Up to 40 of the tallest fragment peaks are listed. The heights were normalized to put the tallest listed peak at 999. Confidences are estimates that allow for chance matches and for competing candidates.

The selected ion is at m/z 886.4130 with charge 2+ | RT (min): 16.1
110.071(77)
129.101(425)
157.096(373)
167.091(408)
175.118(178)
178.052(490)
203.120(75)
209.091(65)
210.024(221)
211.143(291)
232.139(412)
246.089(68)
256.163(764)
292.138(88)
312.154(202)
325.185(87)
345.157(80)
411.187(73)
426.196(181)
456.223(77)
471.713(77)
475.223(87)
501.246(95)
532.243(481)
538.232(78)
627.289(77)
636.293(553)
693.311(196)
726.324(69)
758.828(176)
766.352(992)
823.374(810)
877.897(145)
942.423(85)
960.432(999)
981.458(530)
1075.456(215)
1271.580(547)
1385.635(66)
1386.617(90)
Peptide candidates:
1. GVVMNPVDHPH[+57.0215]GGGEGR [65%]
2. GVVMNPVDH[+57.0215]PHGGGEGR [10%]
Fragment annotation under the best match:
110.071,immonium H
129.101,a(2)+
157.096,b(2)+
175.118,y(1)+
232.139,y(2)+
246.089,internal MN
256.163,b(3)+
292.138,internal PH[+57.0215]
312.154,internal PVD
345.157,internal VMN
426.196,internal NPVD
471.713,y(9)-H2O++
475.223,y(5)+
501.246,b(5)+
532.243,y(6)+
538.232,y(10)++
627.289,y(12)-H2O++
636.293,y(12)++
693.311,y(13)++
726.324,y(7)+
758.828,y(14)++
823.374,y(8)+
877.897,precursor-NH3++
942.423,y(9)-H2O+
960.432,y(9)+
1075.456,y(10)+
1271.580,y(12)+
1385.635,y(13)+

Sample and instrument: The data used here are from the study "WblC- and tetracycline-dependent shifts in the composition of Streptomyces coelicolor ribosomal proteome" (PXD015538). The sample derives from Streptomyces coelicolor A3(2). Recorded for this sample: strain: A3(2); material: 70S ribosome fraction; genotype: wblC deletion mutant; treatment: tetracycline; dose: 0.25 µg/ml; time: 2 h. Protein digestion was performed with trypsin. Mass spectrometer: Q Exactive. Fragmentation method: HCD.